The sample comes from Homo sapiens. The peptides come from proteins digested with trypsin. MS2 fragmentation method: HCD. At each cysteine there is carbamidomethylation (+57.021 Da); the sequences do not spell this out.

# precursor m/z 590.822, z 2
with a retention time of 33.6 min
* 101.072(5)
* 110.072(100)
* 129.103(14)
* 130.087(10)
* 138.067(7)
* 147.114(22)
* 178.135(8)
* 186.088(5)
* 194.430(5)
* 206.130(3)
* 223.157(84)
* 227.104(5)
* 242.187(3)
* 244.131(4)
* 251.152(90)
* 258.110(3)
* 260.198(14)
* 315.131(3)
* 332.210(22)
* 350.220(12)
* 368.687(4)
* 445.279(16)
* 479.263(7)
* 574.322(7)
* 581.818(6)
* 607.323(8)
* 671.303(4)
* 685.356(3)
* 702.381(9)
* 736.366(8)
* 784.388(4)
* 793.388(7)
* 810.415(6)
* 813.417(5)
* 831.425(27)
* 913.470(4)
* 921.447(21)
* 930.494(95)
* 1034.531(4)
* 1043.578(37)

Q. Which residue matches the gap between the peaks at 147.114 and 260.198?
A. The gap equals 113.084 and corresponds to leucine or isoleucine (L/I), which has a residue mass of 113.084.

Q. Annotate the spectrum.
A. [(147.114, "y1+"), (260.198, "y2+"), (445.279, "y4+"), (574.322, "y5+"), (702.381, "y6+"), (831.425, "y7+"), (930.494, "y8+"), (1043.578, "y9+"), (251.152, "b2+"), (350.220, "b3+"), (479.263, "b4+"), (607.323, "b5+"), (736.366, "b6+"), (368.687, "b6++"), (793.388, "b7+"), (921.447, "b8+"), (1034.531, "b9+"), (129.103, "y1-H2O+"), (130.087, "y1-NH3+"), (242.187, "y2-H2O+"), (685.356, "y6-NH3+"), (813.417, "y7-H2O+"), (913.470, "y8-NH3+"), (332.210, "b3-H2O+"), (223.157, "a2+"), (581.818, "precursor-H2O++"), (186.088, "int. GQ"), (258.110, "int. Q[Deamidated]Q"), (315.131, "int. QEG"), (101.072, "imm Q"), (110.072, "imm H")]

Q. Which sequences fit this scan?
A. HLVQ[Deamidated]QEGQLK - secure